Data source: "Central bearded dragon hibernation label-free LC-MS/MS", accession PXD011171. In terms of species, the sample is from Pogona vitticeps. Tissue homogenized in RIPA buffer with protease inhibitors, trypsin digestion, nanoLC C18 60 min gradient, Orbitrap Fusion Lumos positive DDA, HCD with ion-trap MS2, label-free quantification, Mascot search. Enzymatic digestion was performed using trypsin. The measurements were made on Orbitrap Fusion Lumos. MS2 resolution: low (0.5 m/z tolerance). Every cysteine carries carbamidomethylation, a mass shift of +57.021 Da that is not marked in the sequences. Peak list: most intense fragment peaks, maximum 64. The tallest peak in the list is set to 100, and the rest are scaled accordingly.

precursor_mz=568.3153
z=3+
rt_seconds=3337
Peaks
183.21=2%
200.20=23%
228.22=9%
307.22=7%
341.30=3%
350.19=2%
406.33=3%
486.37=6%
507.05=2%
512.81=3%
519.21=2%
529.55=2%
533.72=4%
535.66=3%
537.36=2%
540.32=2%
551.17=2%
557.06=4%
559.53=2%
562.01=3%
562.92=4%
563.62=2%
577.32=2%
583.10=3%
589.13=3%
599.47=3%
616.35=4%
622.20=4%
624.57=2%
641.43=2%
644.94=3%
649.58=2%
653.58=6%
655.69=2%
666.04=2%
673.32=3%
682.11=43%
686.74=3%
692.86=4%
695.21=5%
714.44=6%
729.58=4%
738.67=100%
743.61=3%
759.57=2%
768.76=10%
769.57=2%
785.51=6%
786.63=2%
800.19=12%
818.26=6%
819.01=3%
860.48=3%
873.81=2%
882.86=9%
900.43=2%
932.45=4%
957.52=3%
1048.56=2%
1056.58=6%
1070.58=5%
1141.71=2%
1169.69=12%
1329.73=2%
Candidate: NILGGTVFREPIVCK
Assignment confidence: very strong
PTMs: only the fixed ones | Molecular formula: C76H127N21O21S | Calculated mass: 1701.9236 Da | Bonds covered: 6 of 14 | Protein match: Isocitrate dehydrogenase [NADP] (IDH2, A0ABM5EYM7) | Organism: Pogona vitticeps | Measured neutral mass: 1701.924 Da | Stretches of unproven order: N1-I2, G5-V7, F8-I12, C14-K15
Explained peaks: {"a2": 200.20, "b2": 228.22, "y2": 307.22, "b3": 341.30, "y3": 406.33, "y5-NH3": 599.47, "b12++": 649.58, "y11++": 653.58, "y12++": 682.11, "y13++": 738.67, "b8-NH3": 785.51, "b8-NH3 13C": 786.63, "y8": 1048.56, "b10-NH3": 1070.58}